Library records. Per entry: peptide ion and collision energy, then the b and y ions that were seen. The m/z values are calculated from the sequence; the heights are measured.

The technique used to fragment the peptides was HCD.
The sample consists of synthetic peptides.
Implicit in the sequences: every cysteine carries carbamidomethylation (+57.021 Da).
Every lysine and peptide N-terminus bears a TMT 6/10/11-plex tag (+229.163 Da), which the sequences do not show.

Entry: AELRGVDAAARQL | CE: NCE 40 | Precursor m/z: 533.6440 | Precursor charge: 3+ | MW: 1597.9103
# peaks
970.552=0.013 <b7>
900.490=0.173 <y9>
843.468=0.027 <y8>
744.400=0.267 <y7>
670.386=0.080 <b11++>
649.862=0.093 <y12++>
629.373=0.640 <y6>
592.335=0.267 <b10++>
585.341=0.400 <y11++>
558.336=0.200 <y5>
556.817=0.440 <b9++>
543.334=0.227 <b3>
528.799=0.240 <y10++>
521.298=0.240 <b8++>
487.299=0.107 <y4>
485.780=1.000 <b7++>
430.250=0.653 <b2>
428.266=0.027 <b6++>
416.262=0.027 <y3>
378.732=0.053 <b5++>
350.221=0.213 <b4++>
301.207=0.147 <b1>
260.160=0.053 <y2>
132.102=0.067 <y1>

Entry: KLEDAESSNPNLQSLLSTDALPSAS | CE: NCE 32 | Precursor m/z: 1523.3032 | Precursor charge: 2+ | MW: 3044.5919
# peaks
1885.007=0.020 <b13>
1756.948=0.050 <b12>
1643.864=0.050 <b11>
1529.821=0.020 <b10>
1432.768=0.540 <b9>
1343.221=0.440 <b21++>
1318.725=0.120 <b8>
1286.679=0.760 <b20++>
1251.160=0.700 <b19++>
1231.693=0.100 <b7>
1193.647=0.040 <b18++>
1144.661=0.180 <b6>
1143.123=0.220 <b17++>
1099.607=0.670 <b16++>
1043.065=0.450 <b15++>
1015.619=0.070 <b5>
986.523=0.480 <b14++>
961.484=0.030 <y10>
944.582=0.510 <b4>
943.007=0.570 <b13++>
878.978=0.370 <b12++>
848.400=0.020 <y9>
829.555=0.090 <b3>
700.512=0.060 <b2>
587.428=0.120 <b1>
474.256=0.190 <y5>
361.172=1.000 <y4>
264.119=0.050 <y3>
177.087=0.020 <y2>

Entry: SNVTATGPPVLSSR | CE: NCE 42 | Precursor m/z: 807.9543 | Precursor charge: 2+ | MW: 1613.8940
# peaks
1440.790=0.030 <b13>
1298.706=0.040 <y13>
1184.663=0.040 <y12>
1085.595=0.150 <y11>
984.547=0.130 <y10>
957.520=0.020 <b8>
913.510=0.130 <y9>
860.468=0.550 <b7>
812.462=0.190 <y8>
803.446=0.180 <b6>
755.441=0.220 <y7>
702.398=0.290 <b5>
658.388=0.120 <y6>
631.361=0.440 <b4>
561.336=0.020 <y5>
530.314=0.500 <b3>
462.267=0.140 <y4>
431.245=1.000 <b2>
378.224=0.010 <y7++>
349.183=0.160 <y3>
317.202=0.540 <b1>
262.151=0.150 <y2>
175.119=0.510 <y1>

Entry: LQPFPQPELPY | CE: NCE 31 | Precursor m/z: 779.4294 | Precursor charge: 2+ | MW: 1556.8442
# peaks
1279.725=0.530 <b9>
1166.641=0.460 <b8>
940.545=0.780 <b6>
812.487=0.020 <b5>
715.434=0.730 <b4>
618.313=0.040 <y5>
568.366=0.020 <b3>
471.313=0.290 <b2>
392.218=0.070 <y3>
343.254=0.040 <b1>
279.134=1.000 <y2>
182.081=0.010 <y1>

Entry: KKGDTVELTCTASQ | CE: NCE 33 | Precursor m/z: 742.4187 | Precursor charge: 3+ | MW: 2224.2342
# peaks
1040.090=0.330 <b13++>
996.574=0.500 <b12++>
961.055=0.590 <b11++>
910.531=0.530 <b10++>
830.516=0.850 <b9++>
779.992=0.630 <b8++>
723.450=1.000 <b7++>
658.929=0.170 <b6++>
609.395=0.110 <b5++>
558.871=0.710 <b4++>
472.847=0.070 <b2++>
305.146=0.090 <y3>
234.108=0.990 <y2>
147.076=0.980 <y1>

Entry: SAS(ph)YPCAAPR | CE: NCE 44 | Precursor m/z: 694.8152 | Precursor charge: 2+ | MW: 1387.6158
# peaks
834.393=0.310 <y7>
671.329=0.750 <y6>
574.277=0.120 <y5>
414.246=0.350 <y4>
388.239=0.610 <b2>
343.209=0.320 <y3>
317.202=1.000 <b1>
272.172=0.930 <y2>
175.119=0.930 <y1>